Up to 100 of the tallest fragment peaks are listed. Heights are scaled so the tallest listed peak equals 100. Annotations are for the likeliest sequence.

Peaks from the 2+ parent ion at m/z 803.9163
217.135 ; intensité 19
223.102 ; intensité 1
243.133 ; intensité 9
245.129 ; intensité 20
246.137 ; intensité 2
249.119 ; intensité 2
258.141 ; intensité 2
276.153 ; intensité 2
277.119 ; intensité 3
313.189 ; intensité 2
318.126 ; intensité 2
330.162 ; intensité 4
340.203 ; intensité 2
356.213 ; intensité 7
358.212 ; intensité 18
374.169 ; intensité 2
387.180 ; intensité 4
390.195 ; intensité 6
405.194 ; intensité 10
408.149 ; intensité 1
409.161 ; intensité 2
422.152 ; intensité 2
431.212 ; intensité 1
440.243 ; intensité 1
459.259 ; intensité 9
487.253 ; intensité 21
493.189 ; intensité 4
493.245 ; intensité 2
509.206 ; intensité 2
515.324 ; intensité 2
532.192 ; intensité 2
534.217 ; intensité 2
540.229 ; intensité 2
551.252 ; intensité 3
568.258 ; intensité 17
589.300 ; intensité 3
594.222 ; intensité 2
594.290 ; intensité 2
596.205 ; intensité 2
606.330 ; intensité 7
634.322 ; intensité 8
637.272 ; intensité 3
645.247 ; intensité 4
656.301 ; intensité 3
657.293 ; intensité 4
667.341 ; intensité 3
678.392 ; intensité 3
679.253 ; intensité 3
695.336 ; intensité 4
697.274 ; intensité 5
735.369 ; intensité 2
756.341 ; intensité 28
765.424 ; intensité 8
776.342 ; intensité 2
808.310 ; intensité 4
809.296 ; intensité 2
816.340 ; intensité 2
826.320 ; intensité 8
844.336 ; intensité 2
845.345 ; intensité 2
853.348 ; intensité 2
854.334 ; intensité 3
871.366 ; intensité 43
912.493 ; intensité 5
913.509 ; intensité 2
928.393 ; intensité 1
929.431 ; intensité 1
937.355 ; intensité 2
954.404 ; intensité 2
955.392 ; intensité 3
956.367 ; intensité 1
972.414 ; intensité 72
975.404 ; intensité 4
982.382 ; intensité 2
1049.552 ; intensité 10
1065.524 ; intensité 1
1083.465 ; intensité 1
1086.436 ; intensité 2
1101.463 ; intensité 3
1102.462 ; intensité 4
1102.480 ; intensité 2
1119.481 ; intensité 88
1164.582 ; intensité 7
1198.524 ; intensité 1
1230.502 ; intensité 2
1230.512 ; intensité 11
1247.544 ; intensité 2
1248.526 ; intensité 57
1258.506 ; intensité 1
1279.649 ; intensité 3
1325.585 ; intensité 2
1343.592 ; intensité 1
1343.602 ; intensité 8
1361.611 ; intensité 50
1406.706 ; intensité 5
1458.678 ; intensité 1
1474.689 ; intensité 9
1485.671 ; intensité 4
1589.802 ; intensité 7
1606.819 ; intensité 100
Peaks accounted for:
330.162  b3
515.324  y4
667.341  a6
678.392  y5
695.336  b6
765.424  y6
912.493  y7
929.431  b8
1049.552  y8
1164.582  y9
1406.706  y11
1606.819  p
First choice: SLELDHFSYVQLR [90%]
Explained intensity: 18% | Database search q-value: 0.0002 | Protein's organism: Mus musculus | Neutral mass: 1605.818 Da

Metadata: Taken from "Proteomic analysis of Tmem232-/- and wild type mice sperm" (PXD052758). Species of origin: Mus musculus. Sample details: material: sperm from caudal epididymis; time: 8 weeks old; multiplexed genotypes: Tmem232 knockout and wild type. Proteins were cut into peptides with trypsin. MS/MS acquired on timsTOF Pro. Processing: isotope clusters collapsed and converted to charge 1; other peaks left as measured.